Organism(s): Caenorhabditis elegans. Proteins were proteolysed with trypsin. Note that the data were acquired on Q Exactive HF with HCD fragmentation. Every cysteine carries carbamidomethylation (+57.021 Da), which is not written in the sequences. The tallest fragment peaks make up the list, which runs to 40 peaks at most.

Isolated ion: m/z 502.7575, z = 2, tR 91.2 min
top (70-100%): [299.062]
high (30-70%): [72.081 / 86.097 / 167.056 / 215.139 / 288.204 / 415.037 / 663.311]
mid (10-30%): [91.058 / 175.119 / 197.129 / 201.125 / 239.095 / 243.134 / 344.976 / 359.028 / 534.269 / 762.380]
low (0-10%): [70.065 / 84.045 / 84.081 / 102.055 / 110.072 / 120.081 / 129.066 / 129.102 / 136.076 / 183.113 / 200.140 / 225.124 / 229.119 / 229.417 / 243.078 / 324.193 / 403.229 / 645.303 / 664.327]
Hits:
1) ELVEMDIR (confidence 99%)
PTMs: none | Elemental formula: C42H73N11O15S | Share of listed intensity explained: 53% | Bonds covered: 6 of 7 | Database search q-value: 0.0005 | Neutral mass: 1003.500 Da
Fragment ions:
| m/z | ion |
|---|---|
| 175.119 | y1 |
| 288.204 | y2 |
| 403.229 | y3 |
| 534.269 | y4 |
| 663.311 | y5 |
| 762.380 | y6 |
| 243.134 | b2 |
| 645.303 | y5-H2O |
| 225.124 | b2-H2O |
| 324.193 | b3-H2O |
| 102.055 | a1 |
| 215.139 | a2 |
| 201.125 | int. VE-CO |
| 229.119 | int. VE |
| 72.081 | immonium V |
| 84.045 | immonium E-H2O |
| 86.097 | immonium L/I |